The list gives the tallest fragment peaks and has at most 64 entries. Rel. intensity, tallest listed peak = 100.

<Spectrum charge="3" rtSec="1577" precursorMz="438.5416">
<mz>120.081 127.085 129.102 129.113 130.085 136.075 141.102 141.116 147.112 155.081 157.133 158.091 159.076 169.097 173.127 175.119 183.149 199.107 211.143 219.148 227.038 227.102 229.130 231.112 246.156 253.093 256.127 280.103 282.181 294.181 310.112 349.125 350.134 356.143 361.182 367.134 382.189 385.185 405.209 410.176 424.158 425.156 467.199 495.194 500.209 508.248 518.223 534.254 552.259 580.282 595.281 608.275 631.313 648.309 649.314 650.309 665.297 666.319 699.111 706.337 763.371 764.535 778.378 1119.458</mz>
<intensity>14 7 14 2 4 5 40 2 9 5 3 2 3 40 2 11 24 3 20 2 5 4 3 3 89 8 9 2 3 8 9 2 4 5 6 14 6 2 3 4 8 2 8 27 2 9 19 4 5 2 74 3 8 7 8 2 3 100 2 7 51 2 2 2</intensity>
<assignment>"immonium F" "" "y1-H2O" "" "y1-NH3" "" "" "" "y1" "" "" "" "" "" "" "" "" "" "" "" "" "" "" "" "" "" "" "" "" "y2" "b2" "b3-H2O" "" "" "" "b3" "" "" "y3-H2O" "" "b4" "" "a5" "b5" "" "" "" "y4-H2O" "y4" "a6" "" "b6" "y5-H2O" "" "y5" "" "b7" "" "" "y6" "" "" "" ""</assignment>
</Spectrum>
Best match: [Carbamidomethyl]-DHGGALGPEEFK
Posterior probability: 60%
Other candidates: DH[Carbamidomethyl]GGALGPEEFK - 10%
Measured neutral mass: 1312.603 Da

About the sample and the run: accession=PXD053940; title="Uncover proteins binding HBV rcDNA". organism=Homo sapiens. Conditions of this sample: strain: HepG2-NTCP-K7; material: cell extract; time: 5 min; extract: streptavidin bead pull-down, urea elution. The proteins had been digested by trypsin. Acquired on Orbitrap Exploris 480 with HCD.